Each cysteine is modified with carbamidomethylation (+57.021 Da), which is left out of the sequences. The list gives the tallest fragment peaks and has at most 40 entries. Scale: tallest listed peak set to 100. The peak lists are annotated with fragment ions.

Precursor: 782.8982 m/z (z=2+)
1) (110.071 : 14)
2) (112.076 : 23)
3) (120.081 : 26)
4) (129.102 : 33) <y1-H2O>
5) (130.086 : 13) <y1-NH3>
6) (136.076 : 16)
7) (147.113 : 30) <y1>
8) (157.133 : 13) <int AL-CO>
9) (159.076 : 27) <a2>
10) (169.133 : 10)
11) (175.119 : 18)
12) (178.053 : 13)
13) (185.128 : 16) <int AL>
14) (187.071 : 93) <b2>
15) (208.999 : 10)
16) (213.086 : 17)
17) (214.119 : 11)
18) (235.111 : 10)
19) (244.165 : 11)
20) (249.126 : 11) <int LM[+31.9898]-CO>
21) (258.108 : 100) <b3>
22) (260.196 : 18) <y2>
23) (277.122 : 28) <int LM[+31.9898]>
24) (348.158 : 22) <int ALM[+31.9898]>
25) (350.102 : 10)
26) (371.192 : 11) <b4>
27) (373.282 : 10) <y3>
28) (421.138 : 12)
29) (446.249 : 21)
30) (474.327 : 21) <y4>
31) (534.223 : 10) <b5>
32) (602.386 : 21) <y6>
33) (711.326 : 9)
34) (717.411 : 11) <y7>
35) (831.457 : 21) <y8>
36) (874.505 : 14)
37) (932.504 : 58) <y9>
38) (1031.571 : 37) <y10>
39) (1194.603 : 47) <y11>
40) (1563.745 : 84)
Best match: DAALM[+31.9898]VTNDGATILK
Estimated probability: 90%
Modifications: dioxidation on M5; Molecular formula: C65H113N17O25S; Theoretical neutral mass: 1563.7814 Da; Backbone bonds with an ion: 12 of 14; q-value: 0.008; Protein's organism: Mus musculus; Neutral mass: 1563.782 Da; Order not fixed by the main ion series: D1-A2, G10-A11

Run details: Derived from Mus musculus. Experimental condition: material: testis; genotype: wild type; extract: PDCD5 immunoprecipitate. For digestion, trypsin was used. Acquisition instrument: Q Exactive Plus. Processing: isotope clusters collapsed and converted to charge 1; other peaks left as measured.